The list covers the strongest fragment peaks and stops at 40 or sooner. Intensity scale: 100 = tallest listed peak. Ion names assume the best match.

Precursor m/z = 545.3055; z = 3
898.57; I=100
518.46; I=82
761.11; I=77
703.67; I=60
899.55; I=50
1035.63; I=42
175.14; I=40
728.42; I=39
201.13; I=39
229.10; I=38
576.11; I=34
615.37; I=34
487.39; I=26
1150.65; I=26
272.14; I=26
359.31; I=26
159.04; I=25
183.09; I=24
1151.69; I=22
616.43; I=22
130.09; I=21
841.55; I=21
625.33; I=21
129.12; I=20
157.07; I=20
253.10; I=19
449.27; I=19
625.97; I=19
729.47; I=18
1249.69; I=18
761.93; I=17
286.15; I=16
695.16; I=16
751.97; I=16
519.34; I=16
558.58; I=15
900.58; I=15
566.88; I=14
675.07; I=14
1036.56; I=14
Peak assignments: 157.07 is y_1-H2O, 175.14 is y_1, 201.13 is a_2, 229.10 is b_2, 286.15 is b_3, 359.31 is y_3, 487.39 is y_4, 518.46 is y_9^2+, 566.88 is y_10-H2O^2+, 576.11 is y_10^2+, 615.37 is y_5, 625.33 is y_11^2+, 675.07 is y_12^2+, 703.67 is y_13^2+, 728.42 is y_6, 729.47 is y_6 M+1, 751.97 is y_14-H2O^2+, 761.11 is y_14^2+, 841.55 is y_7, 898.57 is y_8, 899.55 is y_8 M+1, 1035.63 is y_9, 1036.56 is y_9 M+1, 1150.65 is y_10, 1151.69 is y_10 M+1, 1249.69 is y_11
Leading candidate: IDGVVDHGLLQQAIR
Confidence in the match: 0.99
Matched intensity: 77% | Backbone bonds with an ion: 13 of 14 | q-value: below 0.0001 | Residues whose order the peaks leave open: A13-I14

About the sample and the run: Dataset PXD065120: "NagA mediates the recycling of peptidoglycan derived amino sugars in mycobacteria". The biological source of the sample is Mycolicibacterium smegmatis. Recorded for this sample: material: whole cells; medium: Middlebrook 7H9; time: mid-exponential phase (OD600 0.8); genotype: nagA deletion mutant. Protease for the digest: trypsin. Which instrument? Orbitrap Fusion. Expect fragment mass errors of up to 0.5 m/z.